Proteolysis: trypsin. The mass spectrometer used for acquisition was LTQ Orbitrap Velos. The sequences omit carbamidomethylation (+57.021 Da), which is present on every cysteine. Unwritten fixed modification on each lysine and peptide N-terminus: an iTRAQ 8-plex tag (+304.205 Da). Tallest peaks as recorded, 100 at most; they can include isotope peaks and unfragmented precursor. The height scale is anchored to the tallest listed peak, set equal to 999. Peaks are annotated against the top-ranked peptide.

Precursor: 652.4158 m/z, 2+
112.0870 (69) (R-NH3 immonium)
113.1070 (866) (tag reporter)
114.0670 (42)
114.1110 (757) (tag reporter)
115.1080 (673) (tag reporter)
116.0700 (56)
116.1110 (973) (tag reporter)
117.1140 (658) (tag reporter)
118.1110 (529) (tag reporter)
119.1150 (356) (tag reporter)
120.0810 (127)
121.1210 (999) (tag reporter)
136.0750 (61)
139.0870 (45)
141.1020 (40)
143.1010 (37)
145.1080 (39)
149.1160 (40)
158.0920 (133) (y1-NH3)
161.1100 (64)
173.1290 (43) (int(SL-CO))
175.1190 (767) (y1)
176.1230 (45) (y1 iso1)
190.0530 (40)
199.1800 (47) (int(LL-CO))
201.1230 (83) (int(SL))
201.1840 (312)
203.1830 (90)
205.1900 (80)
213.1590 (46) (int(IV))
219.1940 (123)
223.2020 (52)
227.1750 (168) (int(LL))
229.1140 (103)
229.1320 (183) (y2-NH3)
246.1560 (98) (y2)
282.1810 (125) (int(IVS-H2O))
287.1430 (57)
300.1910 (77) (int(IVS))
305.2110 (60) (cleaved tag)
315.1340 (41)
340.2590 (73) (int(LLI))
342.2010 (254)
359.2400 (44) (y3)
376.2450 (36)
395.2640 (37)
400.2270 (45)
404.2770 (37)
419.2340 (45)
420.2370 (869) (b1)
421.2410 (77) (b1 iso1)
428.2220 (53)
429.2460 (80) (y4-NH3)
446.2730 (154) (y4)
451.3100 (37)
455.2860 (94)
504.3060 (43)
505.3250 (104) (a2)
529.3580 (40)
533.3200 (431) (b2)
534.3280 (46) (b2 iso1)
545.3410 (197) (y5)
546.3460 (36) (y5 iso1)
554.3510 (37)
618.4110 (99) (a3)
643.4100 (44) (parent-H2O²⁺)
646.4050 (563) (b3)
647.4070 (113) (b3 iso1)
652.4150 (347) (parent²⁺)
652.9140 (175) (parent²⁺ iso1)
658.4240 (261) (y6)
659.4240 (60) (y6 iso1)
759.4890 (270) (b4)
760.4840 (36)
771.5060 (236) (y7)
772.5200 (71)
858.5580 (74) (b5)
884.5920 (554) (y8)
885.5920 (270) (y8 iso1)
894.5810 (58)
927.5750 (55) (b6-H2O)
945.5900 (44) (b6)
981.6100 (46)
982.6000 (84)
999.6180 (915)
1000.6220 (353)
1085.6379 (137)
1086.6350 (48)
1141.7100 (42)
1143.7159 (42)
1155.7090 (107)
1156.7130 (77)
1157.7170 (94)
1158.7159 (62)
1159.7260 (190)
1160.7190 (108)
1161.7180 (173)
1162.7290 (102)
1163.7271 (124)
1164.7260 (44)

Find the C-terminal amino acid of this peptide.
Arginine (R).

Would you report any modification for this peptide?
No, none to report.

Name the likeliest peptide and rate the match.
{"DLLIVSLAR": 0.99}

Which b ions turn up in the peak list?
b1, b2, b3, b4, b5 and b6.